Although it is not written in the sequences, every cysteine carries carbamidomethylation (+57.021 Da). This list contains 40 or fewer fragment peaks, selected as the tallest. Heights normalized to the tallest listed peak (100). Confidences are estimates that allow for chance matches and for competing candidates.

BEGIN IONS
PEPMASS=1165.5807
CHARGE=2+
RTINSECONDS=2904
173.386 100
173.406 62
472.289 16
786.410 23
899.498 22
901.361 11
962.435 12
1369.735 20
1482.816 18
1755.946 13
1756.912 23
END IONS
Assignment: M[Oxidation]ADQISDAILDEILAQDPISR
Confidence: 0.90
Monoisotopic mass: 2329.1471 Da | Mass error: -0.1 ppm | Protein match: S-adenosylmethionine synthase (metK, A0A0D8FST6) | Residues: 19-39 | Protein's organism: Ferrimicrobium acidiphilum | Precursor neutral mass: 2329.147 Da
Ions assigned: 472.289 (y4+), 786.410 (y7+), 899.498 (y8+), 1369.735 (y12+), 1482.816 (y13+)

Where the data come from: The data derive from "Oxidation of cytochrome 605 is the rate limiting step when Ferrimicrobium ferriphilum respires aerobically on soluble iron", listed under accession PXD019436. Sampled organism(s): Ferrimicrobium acidiphilum DSM 19497. Digestion protease: trypsin. For these measurements the instrument was Orbitrap Fusion and fragmentation was done by HCD.